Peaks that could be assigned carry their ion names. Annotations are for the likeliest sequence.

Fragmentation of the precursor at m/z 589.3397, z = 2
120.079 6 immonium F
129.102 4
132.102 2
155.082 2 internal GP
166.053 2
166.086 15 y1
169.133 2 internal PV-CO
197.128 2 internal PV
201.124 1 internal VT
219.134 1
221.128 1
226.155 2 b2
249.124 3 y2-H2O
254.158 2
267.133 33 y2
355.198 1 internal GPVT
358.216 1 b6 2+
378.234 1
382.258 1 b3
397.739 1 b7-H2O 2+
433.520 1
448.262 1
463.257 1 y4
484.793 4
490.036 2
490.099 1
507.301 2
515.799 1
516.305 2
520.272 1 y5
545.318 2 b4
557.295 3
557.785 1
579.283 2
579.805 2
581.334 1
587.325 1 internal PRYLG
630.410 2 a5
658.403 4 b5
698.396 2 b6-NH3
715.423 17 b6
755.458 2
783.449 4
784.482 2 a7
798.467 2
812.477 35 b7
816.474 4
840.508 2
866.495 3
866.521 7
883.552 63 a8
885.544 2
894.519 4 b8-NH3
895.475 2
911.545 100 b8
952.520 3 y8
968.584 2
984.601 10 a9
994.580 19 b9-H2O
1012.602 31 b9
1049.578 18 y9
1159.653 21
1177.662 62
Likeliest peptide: KPRYLGPVTF 99%
Mods: none; Calculated mass: 1176.6655 Da; Precursor error: -0.6 ppm; Share of listed intensity explained: 72%; Cleavages seen: 9 of 9; Source protein: Zinc finger protein 589 (ZNF589, Q86UQ0); Position in protein: 28-37; Precursor neutral mass: 1176.665 Da; Residues the ladder does not order: none

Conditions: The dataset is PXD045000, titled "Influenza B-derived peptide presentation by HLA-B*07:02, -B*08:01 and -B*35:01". The sample was sourced from Homo sapiens. Conditions of this sample: strain: C1R.B*07:02; material: B-lymphoblastoid cells; genotype: transfected with HLA-B*07:02; treatment: uninfected; extract: HLA class I peptides immunopurified with W6/32 antibody; fraction: pool 2. The spectra come from peptides that were not subjected to protease digestion. Mass spectrometer: Q Exactive.